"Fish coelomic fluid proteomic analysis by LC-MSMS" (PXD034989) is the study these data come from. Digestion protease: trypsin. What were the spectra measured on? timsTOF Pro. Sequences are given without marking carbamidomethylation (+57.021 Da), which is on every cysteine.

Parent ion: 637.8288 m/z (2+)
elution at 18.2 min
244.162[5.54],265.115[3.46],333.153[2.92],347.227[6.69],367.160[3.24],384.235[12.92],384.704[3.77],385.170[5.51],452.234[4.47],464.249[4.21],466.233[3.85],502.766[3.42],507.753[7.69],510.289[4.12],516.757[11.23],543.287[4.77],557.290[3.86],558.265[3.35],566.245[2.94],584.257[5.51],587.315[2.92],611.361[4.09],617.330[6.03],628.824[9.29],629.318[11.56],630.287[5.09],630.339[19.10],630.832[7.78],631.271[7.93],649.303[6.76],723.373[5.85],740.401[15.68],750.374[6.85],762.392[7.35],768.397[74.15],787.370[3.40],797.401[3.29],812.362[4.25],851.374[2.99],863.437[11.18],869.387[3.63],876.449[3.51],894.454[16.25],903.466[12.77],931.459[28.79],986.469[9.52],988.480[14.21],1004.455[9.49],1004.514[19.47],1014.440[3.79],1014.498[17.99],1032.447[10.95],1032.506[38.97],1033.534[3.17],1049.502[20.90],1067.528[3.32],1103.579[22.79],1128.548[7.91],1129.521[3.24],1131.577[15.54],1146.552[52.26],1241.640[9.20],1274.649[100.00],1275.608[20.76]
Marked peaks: 628.824 parent-H2O++ | 629.318 parent-NH3++ | 649.303 y5 | 762.392 y6 | 863.437 y7 | 1049.502 y9 | 1128.548 y10-H2O | 1129.521 y10-NH3 | 1146.552 y10 | 1274.649 parent
Sequences that fit:
#1 KPGETLNLSCR, 0.99
Modifications: only the fixed ones; Precursor mass error: -1.4 ppm; Share of listed intensity explained: 30%; Bonds covered: 5 of 10; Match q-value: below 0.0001; Source protein: Immunoglobulin heavy variable 1-18 (A0A673XNR3); Location: 33-43; Neutral mass: 1273.643 Da; Order taken from the database: G3-E4, N7-R11